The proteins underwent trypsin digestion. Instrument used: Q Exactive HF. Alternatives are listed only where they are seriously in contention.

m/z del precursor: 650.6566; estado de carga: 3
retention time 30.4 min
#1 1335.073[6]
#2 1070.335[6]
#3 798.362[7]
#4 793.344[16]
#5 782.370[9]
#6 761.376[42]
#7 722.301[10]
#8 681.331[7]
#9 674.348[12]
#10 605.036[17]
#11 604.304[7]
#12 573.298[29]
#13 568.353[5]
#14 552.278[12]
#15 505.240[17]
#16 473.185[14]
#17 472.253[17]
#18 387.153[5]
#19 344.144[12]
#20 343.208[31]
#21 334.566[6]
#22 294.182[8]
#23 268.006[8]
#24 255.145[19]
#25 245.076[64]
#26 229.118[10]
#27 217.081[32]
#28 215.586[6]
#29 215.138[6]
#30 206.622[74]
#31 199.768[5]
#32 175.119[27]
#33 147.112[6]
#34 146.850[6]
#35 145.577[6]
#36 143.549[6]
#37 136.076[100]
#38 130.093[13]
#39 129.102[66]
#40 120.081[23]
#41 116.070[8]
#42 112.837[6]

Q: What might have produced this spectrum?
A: DEVEIKDGFGVSTTEAPR - almost certain

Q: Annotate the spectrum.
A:
ion	m/z
y1	175.12
y3	343.21
y4	472.25
y5	573.30
y6	674.35
y7	761.38
b2	245.08
b3	344.14
b4	473.19
y2-NH3	255.15
y11-H2O++	552.28
a2	217.08
internal-EV	229.12
imm. F	120.08

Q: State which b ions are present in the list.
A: b2, b3 and b4.